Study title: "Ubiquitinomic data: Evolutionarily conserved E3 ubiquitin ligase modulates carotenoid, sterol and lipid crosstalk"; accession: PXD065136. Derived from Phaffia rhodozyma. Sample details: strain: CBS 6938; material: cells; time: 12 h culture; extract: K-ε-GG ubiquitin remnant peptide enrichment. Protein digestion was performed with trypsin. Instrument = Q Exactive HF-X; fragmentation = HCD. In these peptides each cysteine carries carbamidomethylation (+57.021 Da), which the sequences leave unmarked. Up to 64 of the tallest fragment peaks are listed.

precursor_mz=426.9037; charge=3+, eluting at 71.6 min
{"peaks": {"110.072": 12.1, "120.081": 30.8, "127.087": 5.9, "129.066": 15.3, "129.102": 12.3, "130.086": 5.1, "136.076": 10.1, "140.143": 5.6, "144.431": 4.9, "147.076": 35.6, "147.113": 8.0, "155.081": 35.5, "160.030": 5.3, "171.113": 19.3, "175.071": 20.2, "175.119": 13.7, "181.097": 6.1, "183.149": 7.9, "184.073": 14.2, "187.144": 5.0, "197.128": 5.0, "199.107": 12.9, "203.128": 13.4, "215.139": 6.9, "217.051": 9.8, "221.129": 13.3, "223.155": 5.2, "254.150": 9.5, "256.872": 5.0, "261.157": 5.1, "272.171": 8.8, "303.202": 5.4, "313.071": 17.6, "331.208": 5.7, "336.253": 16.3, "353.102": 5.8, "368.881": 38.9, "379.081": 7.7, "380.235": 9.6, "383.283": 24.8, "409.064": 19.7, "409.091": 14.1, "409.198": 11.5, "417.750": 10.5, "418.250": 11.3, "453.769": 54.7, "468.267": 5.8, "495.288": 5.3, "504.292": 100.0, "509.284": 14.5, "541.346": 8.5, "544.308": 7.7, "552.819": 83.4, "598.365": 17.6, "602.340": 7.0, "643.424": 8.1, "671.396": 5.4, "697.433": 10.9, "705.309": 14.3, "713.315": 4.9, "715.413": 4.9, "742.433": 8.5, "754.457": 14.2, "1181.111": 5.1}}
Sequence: SSPTFAFLRPR (99%)
Chemical formula: C59H91N17O15; Error: +0.9 ppm; Matched intensity: 49%; Backbone bonds with an ion: 6 of 10; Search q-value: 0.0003; Protein match: Uncharacterized protein (A0A0F7SK40); Residues: 249-259; Protein's organism: Phaffia rhodozyma; Observed mass: 1277.689 Da; Stretches of unproven order: A6-R9
Marked peaks:
- 175.119: y1
- 272.171: y2
- 380.235: y6++
- 453.769: y7++
- 504.292: y8++
- 552.819: y9++
- 368.881: y9+++
- 175.071: b2
- 671.396: y5-NH3
- 742.433: y6-NH3
- 495.288: y8-H2O++
- 544.308: y9-NH3++
- 147.076: a2
- 171.113: internal-PT-CO
- 181.097: internal-PT-H2O
- 199.107: internal-PT
- 261.157: internal-FL
- 120.081: imm. F